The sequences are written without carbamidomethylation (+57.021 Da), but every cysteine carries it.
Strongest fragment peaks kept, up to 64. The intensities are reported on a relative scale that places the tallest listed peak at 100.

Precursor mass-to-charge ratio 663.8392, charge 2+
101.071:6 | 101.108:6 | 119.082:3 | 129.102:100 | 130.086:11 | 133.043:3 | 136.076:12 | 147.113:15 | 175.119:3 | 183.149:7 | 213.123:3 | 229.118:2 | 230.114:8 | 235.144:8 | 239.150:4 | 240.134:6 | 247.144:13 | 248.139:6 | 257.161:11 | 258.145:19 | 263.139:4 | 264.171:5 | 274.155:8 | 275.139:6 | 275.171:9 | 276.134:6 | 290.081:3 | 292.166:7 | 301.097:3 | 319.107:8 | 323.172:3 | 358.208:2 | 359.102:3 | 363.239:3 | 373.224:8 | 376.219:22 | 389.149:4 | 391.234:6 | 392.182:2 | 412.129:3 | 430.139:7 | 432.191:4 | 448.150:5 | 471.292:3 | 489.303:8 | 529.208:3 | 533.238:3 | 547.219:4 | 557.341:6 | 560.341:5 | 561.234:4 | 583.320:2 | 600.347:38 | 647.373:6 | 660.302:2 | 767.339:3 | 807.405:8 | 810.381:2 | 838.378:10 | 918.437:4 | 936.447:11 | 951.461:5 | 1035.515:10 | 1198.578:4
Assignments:
imm Q: 101.071
a1: 101.108
y1-H2O: 129.102
y1-NH3: 130.086
imm C(cam): 133.043
imm Y: 136.076
y1: 147.113
int(VE): 229.118
int(TQ): 230.114
int(YV-CO): 235.144
y2-H2O: 257.161
y2-NH3: 258.145
int(YV): 263.139
a2: 264.171
b2-H2O: 274.155
b2-NH3: 275.139
y2: 275.171
int(EC): 290.081
b2: 292.166
int(CSA-H2O): 301.097
int(CSA): 319.107
y3-H2O: 358.208
a3: 363.239
b3-H2O: 373.224
y3: 376.219
int(VEC): 389.149
b3: 391.234
int(YVE): 392.182
int(CSAL): 432.191
int(ECSA): 448.150
y4-H2O: 471.292
y4: 489.303
y5: 560.341
y6: 647.373
b6: 767.339
y7: 807.405
a7: 810.381
b7: 838.378
y8-H2O: 918.437
y8: 936.447
b8: 951.461
y9: 1035.515
y10: 1198.578
Matches:
1) KYVECSALTQK, probability 0.99
Modifications: only the fixed ones
Calculated mass: 1325.6649 Da
Matched intensity: 75%
Bond coverage: 10 of 10
From protein: Cell division control protein 42 homolog (CDC42, P60953)
Position in protein: 153-163
Species: Homo sapiens
Precursor neutral mass: 1325.664 Da
Stretches of unproven order: none

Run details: The specimen is from Homo sapiens. Sample conditions: clinical group: histologically normal; time: adult; material: monocytes; extract: basic reversed-phase peptide fractionation; method: basic reversed-phase fractionation, LTQ Orbitrap Velos; fraction: 20. MS/MS fragmentation: HCD.